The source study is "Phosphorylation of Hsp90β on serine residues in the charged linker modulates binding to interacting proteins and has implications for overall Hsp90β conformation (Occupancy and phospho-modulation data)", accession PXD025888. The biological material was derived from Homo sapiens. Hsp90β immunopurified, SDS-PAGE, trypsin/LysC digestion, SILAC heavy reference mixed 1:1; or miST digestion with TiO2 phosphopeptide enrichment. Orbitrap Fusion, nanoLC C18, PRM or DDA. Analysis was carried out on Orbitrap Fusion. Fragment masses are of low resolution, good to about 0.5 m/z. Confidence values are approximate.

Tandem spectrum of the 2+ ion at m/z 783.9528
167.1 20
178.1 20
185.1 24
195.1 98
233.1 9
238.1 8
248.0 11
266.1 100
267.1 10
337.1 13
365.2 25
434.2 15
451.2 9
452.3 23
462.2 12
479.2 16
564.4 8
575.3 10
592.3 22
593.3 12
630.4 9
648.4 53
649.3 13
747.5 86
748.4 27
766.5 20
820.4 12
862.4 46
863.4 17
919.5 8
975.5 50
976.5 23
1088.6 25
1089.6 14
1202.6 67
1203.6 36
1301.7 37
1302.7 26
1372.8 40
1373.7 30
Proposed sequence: GHAVNLLDVPVPVAR[+10.0083] - 99%
Modifications: a heavy SILAC label on R15
Chemical formula: C64[13C]6H117N17[15N]4O19
Intensity explained: 95%
Bond coverage: 10 of 14
Protein match: Dynamin-1-like protein (DNM1L, O00429)
Location: 620-634
Species: Homo sapiens
Precursor neutral mass: 1565.891 Da
Order not fixed by the main ion series: G1-H2, P10-V11, P12-A14
Marked peaks:
- a2 or y1-H2O, 167.1
- b2-NH3, 178.1
- y1, 185.1
- b2, 195.1
- a3, 238.1
- b3-H2O, 248.0
- b3, 266.1
- a4, 337.1
- b4, 365.2
- y4-H2O, 434.2
- a5, 451.2
- y4, 452.3
- b5-NH3, 462.2
- b5, 479.2
- b6-NH3, 575.3
- b6, 592.3
- y6-H2O, 630.4
- y6, 648.4
- y6 isotope, 649.3
- y7, 747.5
- y7 isotope, 748.4
- b8, 820.4
- y8, 862.4
- y8 isotope, 863.4
- b9, 919.5
- y9, 975.5
- y9 isotope, 976.5
- y10, 1088.6
- y10 isotope, 1089.6
- y11, 1202.6
- y11 isotope, 1203.6
- y12, 1301.7
- y12 isotope, 1302.7
- y13, 1372.8
- y13 isotope, 1373.7